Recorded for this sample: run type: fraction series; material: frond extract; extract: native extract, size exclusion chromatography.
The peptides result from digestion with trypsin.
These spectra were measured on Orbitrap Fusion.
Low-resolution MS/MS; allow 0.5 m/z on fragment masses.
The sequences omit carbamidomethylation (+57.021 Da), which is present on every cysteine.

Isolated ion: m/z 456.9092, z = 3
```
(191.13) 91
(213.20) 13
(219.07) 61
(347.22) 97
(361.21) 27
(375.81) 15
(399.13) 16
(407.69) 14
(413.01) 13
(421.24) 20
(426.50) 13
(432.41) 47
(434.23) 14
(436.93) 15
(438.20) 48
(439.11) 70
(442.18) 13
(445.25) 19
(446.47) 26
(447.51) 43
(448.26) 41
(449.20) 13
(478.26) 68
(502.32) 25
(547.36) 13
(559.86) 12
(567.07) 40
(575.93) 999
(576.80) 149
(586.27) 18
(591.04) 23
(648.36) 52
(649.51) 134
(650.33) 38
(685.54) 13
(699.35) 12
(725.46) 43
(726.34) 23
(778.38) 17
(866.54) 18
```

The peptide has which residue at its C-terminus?
Lysine, K.

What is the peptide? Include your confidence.
AFFHAFGLSMIK
Probability correct: 0.99
Not ruled out: none

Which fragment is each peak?
191.13 -> a2; 219.07 -> b2; 361.21 -> b6++; 446.47 -> b8++; 478.26 -> y4; 502.32 -> y9++; 575.93 -> y10++; 648.36 -> y6; 649.51 -> y11++; 778.38 -> b7

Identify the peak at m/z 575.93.
m/z 575.93 is identified as y10++, representing the last 10 residues (FHAFGLSMIK), charge 2+.

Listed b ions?
b2, b6, b7 and b8.